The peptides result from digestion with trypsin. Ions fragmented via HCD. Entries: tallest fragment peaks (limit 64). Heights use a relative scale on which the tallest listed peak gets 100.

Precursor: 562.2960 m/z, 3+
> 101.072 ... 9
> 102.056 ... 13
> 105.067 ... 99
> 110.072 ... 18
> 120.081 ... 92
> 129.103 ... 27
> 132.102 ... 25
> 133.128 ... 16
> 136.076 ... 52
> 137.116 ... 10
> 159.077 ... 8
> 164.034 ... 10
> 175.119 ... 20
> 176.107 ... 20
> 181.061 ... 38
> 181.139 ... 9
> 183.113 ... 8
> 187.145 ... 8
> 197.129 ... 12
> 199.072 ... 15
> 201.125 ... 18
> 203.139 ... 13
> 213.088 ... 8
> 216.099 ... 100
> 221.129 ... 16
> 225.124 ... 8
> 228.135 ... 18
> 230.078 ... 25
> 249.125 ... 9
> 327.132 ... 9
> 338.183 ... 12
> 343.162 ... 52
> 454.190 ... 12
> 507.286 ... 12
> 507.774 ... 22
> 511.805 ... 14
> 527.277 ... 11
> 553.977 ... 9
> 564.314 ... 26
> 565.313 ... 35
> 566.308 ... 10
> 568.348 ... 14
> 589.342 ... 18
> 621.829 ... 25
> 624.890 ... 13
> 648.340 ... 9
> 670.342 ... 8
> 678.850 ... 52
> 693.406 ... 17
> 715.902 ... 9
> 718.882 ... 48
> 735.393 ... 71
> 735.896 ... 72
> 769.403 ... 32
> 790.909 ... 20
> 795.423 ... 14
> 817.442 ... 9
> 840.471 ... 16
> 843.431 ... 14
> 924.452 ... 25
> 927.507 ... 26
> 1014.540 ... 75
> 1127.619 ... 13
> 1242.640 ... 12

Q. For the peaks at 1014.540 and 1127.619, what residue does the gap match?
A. A residue mass of 113.084, that of leucine or isoleucine (L/I), matches the observed gap of 113.079.

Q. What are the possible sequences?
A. SQLNDISSFKNIYR 99%

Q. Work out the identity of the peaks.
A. 175.119 = y(1) | 338.183 = y(2) | 565.313 = y(4) | 693.406 = y(5) | 840.471 = y(6) | 927.507 = y(7) | 1014.540 = y(8) | 507.774 = y(8)++ | 1127.619 = y(9) | 564.314 = y(9)++ | 1242.640 = y(10) | 621.829 = y(10)++ | 678.850 = y(11)++ | 735.393 = y(12)++ | 216.099 = b(2) | 670.342 = y(11)-NH3++ | 790.909 = y(13)-NH3++ | 199.072 = b(2)-NH3 | 183.113 = internal IS-H2O | 201.125 = internal IS | 228.135 = internal LN | 230.078 = internal ND | 343.162 = internal LND | 101.072 = imm(Q) | 120.081 = imm(F) | 136.076 = imm(Y) | 735.896 = y(12)++ isotope

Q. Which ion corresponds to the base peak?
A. m/z 216.099 is due to b(2), that is, the first 2 residues (SQ), charge 1+.

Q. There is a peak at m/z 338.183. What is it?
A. The ion at m/z 338.183 is y(2), corresponding to the last 2 residues (YR), charge 1+.